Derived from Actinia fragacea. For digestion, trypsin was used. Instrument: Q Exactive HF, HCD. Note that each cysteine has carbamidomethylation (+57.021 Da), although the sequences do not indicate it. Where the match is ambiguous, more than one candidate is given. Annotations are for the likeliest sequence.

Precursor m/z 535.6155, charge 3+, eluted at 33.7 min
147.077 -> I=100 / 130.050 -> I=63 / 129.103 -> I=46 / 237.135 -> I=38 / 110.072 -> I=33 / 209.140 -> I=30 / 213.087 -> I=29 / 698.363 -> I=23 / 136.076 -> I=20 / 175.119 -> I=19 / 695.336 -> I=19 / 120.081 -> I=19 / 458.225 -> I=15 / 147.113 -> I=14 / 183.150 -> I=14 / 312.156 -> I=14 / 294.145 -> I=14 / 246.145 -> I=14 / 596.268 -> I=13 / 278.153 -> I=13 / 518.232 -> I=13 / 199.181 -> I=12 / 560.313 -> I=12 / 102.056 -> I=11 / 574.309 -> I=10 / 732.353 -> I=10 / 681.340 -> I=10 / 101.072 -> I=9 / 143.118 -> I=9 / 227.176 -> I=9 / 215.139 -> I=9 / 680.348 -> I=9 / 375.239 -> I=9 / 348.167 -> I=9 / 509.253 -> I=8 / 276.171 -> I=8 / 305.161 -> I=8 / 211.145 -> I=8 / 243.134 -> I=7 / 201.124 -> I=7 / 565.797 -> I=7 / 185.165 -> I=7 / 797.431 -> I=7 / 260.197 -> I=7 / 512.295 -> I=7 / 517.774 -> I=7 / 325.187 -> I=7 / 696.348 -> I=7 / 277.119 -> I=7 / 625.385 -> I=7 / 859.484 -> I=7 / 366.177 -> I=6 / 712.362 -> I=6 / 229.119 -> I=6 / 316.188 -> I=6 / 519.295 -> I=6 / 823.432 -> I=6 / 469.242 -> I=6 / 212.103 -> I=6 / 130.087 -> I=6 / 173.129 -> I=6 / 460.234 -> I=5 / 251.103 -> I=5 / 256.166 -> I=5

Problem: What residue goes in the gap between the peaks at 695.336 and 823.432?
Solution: The difference is 128.096, which corresponds to lysine (K), residue mass 128.095.

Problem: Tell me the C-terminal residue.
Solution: That is glutamine (Q).

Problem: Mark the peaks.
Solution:
147.077: y1 +Q
246.145: y2 +V
458.225: y4 +PD
237.135: b2 +HV
366.177: b3 +E
596.268: b5 +TE
695.336: b6 +V
823.432: b7 +K
469.242: b8 2+ +N
574.309: b10 2+ +PL
680.348: b12 2+ +PD
130.050: y1-NH3
229.119: y2-NH3
460.234: b8-H2O 2+
509.253: b9-NH3 2+
565.797: b10-NH3 2+
209.140: a2
183.150: internal-PL-CO
211.145: internal-PL
212.103: internal-NP
213.087: internal-PD
312.156: internal-PDV
325.187: internal-NPL
101.072: Imm-Q
102.056: Imm-E
110.072: Imm-H

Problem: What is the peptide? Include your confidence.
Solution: HVETEVKNPLPDVQ - 0.99

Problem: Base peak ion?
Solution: m/z 147.077: y1, the last residue (Q), charge 1+.

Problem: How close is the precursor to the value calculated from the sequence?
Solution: Calc. m/z 535.6141, error +2.5 ppm.

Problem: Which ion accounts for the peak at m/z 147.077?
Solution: m/z 147.077 is assigned as y1, that is, the last residue (Q), charge 1+.

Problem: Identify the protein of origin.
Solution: Microtubule-associated protein futsch-like (LOC116298974, A0A6P8ICI1, Actinia tenebrosa), residues 98 to 111.